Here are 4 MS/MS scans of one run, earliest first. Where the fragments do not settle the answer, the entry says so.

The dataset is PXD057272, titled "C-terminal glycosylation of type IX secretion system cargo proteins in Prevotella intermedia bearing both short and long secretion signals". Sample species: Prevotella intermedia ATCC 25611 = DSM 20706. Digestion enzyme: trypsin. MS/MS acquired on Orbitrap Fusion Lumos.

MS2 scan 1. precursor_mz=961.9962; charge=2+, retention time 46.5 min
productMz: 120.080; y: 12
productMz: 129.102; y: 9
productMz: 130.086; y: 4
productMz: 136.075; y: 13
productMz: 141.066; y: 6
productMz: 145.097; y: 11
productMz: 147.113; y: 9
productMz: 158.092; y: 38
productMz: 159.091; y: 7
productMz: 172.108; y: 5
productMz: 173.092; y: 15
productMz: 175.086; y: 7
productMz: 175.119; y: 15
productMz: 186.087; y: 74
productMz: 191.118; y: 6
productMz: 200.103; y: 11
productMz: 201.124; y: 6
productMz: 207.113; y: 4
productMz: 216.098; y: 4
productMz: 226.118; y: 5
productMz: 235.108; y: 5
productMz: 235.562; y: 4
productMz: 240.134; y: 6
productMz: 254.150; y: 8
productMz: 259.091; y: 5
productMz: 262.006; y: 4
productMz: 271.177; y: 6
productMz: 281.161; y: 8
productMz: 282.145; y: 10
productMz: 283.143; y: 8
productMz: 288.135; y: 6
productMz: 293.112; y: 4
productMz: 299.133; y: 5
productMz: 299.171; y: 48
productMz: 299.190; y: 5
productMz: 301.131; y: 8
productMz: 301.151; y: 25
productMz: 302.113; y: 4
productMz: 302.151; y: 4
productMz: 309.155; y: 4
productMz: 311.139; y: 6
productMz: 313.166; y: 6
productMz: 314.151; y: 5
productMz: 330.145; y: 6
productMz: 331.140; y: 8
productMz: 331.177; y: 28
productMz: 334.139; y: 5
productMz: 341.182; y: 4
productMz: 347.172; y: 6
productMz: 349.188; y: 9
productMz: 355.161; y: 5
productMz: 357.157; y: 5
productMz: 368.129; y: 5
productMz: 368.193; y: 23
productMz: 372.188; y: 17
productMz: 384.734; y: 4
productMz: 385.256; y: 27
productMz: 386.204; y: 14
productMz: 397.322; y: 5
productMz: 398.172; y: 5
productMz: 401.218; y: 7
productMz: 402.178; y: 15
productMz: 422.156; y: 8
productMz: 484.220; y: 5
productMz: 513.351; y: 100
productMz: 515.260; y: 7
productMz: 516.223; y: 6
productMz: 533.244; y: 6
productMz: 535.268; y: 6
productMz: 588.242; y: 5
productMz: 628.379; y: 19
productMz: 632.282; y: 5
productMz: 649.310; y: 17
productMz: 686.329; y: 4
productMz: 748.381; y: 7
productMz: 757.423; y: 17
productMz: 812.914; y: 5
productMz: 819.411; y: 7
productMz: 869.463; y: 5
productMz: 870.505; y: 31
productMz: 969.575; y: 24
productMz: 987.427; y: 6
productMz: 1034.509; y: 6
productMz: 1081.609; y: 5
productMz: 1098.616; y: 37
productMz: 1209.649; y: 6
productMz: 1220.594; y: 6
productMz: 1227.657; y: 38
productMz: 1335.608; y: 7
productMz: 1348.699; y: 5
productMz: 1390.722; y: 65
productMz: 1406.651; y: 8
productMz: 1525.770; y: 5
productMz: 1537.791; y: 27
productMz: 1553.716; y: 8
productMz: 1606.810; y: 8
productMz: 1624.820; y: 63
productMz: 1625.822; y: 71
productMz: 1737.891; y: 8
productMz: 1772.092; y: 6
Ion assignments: 385.256 is y(3)+ | 513.351 is y(4)+ | 628.379 is y(5)+ | 757.423 is y(6)+ | 870.505 is y(7)+ | 969.575 is y(8)+ | 1098.616 is y(9)+ | 1227.657 is y(10)+ | 1390.722 is y(11)+ | 1537.791 is y(12)+ | 1624.820 is y(13)+ | 812.914 is y(13)++ | 1737.891 is y(14)+ | 869.463 is y(14)++ | 186.087 is b(2)+ | 299.171 is b(3)+ | 386.204 is b(4)+ | 172.108 is y(1)-NH3+ | 1209.649 is y(10)-H2O+ | 1606.810 is y(13)-H2O+ | 281.161 is b(3)-H2O+ | 282.145 is b(3)-NH3+ | 368.193 is b(4)-H2O+ | 515.260 is b(5)-H2O+ | 158.092 is a(2)+ | 271.177 is a(3)+ | 201.124 is internal-IS | 207.113 is internal-SF-CO | 235.108 is internal-SF | 259.091 is internal-EE | 283.143 is internal-FY-CO | 293.112 is internal-YE | 311.139 is internal-FY | 341.182 is internal-DKP | 398.172 is internal-SFY | 422.156 is internal-YEE | 120.080 is imm. F | 136.075 is imm. Y | 1625.822 is y(13)+ isotope
Candidate: NAISFYEEVLEDKPVR(me), less likely; NAISFYEEVLEDK(me)PVR, less likely

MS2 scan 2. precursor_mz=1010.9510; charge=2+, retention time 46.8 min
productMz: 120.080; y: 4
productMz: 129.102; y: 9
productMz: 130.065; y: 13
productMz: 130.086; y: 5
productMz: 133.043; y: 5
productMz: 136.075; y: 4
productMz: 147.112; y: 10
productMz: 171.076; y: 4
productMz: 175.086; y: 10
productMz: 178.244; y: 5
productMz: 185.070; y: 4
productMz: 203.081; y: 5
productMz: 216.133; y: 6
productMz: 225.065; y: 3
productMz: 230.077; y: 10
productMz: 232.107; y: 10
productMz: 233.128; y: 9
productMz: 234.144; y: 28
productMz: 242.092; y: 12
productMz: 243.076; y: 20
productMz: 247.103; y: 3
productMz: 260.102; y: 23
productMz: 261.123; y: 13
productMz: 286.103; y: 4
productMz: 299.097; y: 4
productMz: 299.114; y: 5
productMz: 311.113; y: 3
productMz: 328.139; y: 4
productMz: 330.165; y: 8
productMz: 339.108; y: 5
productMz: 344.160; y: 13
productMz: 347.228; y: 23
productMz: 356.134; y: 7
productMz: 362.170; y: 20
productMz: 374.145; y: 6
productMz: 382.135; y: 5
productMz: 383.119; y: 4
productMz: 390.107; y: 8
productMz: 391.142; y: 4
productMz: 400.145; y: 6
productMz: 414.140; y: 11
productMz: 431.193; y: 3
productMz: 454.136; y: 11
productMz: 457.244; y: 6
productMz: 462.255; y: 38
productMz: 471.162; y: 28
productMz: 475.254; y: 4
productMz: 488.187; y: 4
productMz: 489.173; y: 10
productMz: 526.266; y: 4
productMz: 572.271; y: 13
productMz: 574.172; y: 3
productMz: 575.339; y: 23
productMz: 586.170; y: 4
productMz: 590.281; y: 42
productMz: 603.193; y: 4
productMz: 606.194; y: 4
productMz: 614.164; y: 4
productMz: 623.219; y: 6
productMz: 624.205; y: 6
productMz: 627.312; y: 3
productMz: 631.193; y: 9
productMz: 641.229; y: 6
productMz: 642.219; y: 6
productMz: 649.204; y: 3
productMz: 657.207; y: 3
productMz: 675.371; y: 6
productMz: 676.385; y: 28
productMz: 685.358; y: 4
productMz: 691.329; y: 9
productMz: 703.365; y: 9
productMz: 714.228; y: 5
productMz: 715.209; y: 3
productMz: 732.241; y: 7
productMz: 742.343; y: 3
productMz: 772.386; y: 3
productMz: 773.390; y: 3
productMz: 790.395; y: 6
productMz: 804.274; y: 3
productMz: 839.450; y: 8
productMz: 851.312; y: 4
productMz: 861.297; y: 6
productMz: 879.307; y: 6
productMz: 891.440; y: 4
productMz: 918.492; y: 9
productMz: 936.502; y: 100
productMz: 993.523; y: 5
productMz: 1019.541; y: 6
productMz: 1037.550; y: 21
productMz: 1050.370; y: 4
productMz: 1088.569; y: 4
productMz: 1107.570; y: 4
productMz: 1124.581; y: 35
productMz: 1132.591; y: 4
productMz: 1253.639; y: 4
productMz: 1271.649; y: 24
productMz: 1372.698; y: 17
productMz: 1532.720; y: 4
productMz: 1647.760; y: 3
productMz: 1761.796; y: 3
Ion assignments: 147.112 is y(1)+ | 234.144 is y(2)+ | 347.228 is y(3)+ | 462.255 is y(4)+ | 575.339 is y(5)+ | 676.385 is y(6)+ | 839.450 is y(7)+ | 936.502 is y(8)+ | 1037.550 is y(9)+ | 1124.581 is y(10)+ | 1271.649 is y(11)+ | 1372.698 is y(12)+ | 1532.720 is y(13)+ | 1647.760 is y(14)+ | 1761.796 is y(15)+ | 260.102 is b(2)+ | 374.145 is b(3)+ | 489.173 is b(4)+ | 649.204 is b(5)+ | 129.102 is y(1)-H2O+ | 130.086 is y(1)-NH3+ | 216.133 is y(2)-H2O+ | 918.492 is y(8)-H2O+ | 1019.541 is y(9)-H2O+ | 1253.639 is y(11)-H2O+ | 242.092 is b(2)-H2O+ | 356.134 is b(3)-H2O+ | 471.162 is b(4)-H2O+ | 631.193 is b(5)-H2O+ | 732.241 is b(6)-H2O+ | 879.307 is b(7)-H2O+ | 232.107 is a(2)+ | 230.077 is internal-ND | 233.128 is internal-PY-CO | 261.123 is internal-PY | 330.165 is internal-TLD | 344.160 is internal-TPY-H2O | 362.170 is internal-TPY | 390.107 is internal-NDC(cam) | 475.254 is internal-PYTL | 590.281 is internal-PYTLD | 703.365 is internal-PYTLDL | 120.080 is imm. F | 133.043 is imm. C(cam) | 136.075 is imm. Y
Candidate: GW(ox)NDC(cam)TFSTPYTLDLSK, more likely than not

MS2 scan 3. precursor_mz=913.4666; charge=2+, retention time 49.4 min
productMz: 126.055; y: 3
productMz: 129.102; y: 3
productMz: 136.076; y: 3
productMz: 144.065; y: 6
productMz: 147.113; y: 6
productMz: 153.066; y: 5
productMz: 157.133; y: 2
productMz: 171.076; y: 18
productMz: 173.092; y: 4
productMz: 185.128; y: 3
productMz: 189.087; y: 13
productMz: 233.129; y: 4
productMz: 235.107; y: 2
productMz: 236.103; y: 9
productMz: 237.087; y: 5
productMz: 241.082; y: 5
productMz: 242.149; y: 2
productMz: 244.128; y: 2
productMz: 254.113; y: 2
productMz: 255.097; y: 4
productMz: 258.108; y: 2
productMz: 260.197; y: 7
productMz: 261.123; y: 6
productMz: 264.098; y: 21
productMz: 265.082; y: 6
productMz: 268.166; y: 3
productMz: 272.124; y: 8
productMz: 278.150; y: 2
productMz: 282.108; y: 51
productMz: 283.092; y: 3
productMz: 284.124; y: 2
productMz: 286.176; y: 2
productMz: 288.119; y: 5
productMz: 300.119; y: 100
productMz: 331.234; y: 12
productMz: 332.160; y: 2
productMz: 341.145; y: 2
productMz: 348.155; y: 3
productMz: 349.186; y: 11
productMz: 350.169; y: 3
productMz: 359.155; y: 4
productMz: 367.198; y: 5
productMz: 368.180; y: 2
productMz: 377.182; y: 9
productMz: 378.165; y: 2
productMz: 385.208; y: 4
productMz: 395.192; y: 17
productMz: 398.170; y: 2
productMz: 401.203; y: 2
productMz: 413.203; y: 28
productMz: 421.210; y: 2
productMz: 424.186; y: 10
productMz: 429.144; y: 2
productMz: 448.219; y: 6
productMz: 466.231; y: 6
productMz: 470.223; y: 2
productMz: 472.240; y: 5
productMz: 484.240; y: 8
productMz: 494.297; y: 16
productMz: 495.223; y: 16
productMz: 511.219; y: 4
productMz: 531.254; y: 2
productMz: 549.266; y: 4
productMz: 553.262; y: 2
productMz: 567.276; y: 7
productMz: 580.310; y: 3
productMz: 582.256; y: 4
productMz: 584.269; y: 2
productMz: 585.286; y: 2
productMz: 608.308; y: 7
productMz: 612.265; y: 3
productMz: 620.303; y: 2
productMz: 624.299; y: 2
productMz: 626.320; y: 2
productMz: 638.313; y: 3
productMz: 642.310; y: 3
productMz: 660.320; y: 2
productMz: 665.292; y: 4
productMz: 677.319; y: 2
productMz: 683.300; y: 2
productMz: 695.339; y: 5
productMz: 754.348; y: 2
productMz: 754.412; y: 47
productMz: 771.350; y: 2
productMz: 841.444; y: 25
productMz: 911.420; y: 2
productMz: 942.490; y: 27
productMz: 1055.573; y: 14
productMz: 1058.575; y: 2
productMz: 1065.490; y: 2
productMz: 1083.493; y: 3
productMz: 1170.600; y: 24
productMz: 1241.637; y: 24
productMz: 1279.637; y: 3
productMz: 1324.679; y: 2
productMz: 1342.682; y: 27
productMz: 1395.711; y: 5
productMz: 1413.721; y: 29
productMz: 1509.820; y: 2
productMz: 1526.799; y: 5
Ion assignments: 147.113 is y(1)+ | 260.197 is y(2)+ | 331.234 is y(3)+ | 494.297 is y(4)+ | 754.412 is y(6)+ | 841.444 is y(7)+ | 942.490 is y(8)+ | 1055.573 is y(9)+ | 1170.600 is y(10)+ | 1241.637 is y(11)+ | 1342.682 is y(12)+ | 1413.721 is y(13)+ | 1526.799 is y(14)+ | 300.119 is b(2)+ | 413.203 is b(3)+ | 484.240 is b(4)+ | 585.286 is b(5)+ | 771.350 is b(7)+ | 129.102 is y(1)-H2O+ | 1324.679 is y(12)-H2O+ | 1395.711 is y(13)-H2O+ | 282.108 is b(2)-H2O+ | 283.092 is b(2)-NH3+ | 395.192 is b(3)-H2O+ | 466.231 is b(4)-H2O+ | 567.276 is b(5)-H2O+ | 638.313 is b(6)-H2O+ | 144.065 is a(1)+ | 272.124 is a(2)+ | 385.208 is a(3)+ | 157.133 is internal-IA-CO | 171.076 is internal-TS-H2O | 173.092 is internal-AT | 185.128 is internal-IA | 189.087 is internal-TS | 233.129 is internal-PY-CO | 235.107 is internal-YA | 242.149 is internal-QI | 244.128 is internal-ATA | 261.123 is internal-PY | 268.166 is internal-IAT-H2O | 286.176 is internal-IAT | 288.119 is internal-TAD | 348.155 is internal-SPY | 359.155 is internal-ATAD | 398.170 is internal-YYA | 401.203 is internal-TADI | 424.186 is internal-PYY | 495.223 is internal-PYYA | 511.219 is internal-SPYY | 608.308 is internal-PYYAL | 136.076 is imm. Y
Candidate: (ac)-EQIATADITSPYYALK, more likely than not

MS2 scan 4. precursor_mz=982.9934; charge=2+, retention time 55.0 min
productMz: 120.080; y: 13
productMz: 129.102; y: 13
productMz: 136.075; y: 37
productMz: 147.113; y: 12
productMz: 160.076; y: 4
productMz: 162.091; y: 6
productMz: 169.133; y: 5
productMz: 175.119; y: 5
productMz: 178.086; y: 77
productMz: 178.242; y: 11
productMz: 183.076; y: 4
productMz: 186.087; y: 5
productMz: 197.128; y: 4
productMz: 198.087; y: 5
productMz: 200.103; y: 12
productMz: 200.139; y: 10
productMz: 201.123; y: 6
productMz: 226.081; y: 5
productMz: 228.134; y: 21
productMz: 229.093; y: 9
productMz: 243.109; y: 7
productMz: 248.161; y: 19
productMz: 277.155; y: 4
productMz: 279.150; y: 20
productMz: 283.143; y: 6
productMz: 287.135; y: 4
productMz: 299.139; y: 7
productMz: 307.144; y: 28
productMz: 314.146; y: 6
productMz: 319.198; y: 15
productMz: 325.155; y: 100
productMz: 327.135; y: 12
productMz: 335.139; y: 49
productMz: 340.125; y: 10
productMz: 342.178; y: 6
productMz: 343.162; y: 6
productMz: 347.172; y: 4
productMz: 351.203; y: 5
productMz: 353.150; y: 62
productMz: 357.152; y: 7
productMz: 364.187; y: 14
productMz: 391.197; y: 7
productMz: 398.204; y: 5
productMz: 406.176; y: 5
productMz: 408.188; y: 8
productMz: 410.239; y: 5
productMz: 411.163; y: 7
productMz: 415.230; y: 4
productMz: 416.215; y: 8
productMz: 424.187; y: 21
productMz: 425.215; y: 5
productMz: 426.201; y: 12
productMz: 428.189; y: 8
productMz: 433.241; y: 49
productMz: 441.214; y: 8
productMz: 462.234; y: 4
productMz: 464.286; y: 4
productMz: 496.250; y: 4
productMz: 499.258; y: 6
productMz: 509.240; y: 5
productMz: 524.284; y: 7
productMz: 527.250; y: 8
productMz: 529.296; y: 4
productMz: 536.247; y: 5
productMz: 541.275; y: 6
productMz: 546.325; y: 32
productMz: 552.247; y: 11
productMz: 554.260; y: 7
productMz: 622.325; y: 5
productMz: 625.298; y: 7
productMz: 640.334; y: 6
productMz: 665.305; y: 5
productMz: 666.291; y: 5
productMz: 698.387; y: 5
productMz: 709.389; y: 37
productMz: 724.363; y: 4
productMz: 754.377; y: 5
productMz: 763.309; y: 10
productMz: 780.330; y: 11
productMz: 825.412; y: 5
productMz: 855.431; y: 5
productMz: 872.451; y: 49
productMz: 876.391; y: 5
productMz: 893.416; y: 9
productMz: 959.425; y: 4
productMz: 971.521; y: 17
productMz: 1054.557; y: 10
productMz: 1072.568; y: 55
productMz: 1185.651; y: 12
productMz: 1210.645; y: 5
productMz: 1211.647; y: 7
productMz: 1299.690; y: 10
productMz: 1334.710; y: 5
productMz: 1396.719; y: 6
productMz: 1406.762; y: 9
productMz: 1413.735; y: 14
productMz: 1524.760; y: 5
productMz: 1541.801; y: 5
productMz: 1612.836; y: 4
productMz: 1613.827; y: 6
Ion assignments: 147.113 is y(1)+ | 248.161 is y(2)+ | 319.198 is y(3)+ | 433.241 is y(4)+ | 546.325 is y(5)+ | 709.389 is y(6)+ | 872.451 is y(7)+ | 971.521 is y(8)+ | 1072.568 is y(9)+ | 1185.651 is y(10)+ | 1299.690 is y(11)+ | 1413.735 is y(12)+ | 1541.801 is y(13)+ | 1612.836 is y(14)+ | 353.150 is b(2)+ | 424.187 is b(3)+ | 552.247 is b(4)+ | 666.291 is b(5)+ | 780.330 is b(6)+ | 893.416 is b(7)+ | 129.102 is y(1)-H2O+ | 415.230 is y(4)-H2O+ | 416.215 is y(4)-NH3+ | 529.296 is y(5)-NH3+ | 855.431 is y(7)-NH3+ | 1054.557 is y(9)-H2O+ | 1396.719 is y(12)-NH3+ | 1524.760 is y(13)-NH3+ | 335.139 is b(2)-H2O+ | 406.176 is b(3)-H2O+ | 763.309 is b(6)-NH3+ | 876.391 is b(7)-NH3+ | 178.086 is a(1)+ | 325.155 is a(2)+ | 186.087 is internal-NA | 200.103 is internal-AQ | 200.139 is internal-NI-CO | 201.123 is internal-TV | 228.134 is internal-NI | 229.093 is internal-NN | 243.109 is internal-QN | 277.155 is internal-YI | 287.135 is internal-NAT | 299.139 is internal-YY-CO | 314.146 is internal-AQN | 327.135 is internal-YY | 342.178 is internal-NNI | 347.172 is internal-FAQ | 357.152 is internal-QNN | 364.187 is internal-TVY | 391.197 is internal-YIN | 426.201 is internal-VYY | 428.189 is internal-AQNN | 462.234 is internal-YINA | 527.250 is internal-TVYY | 554.260 is internal-YYIN | 120.080 is imm. F | 136.075 is imm. Y | 1613.827 is y(14)+ isotope
Candidate: (ac)-YFAQNNITVYYINATK, about even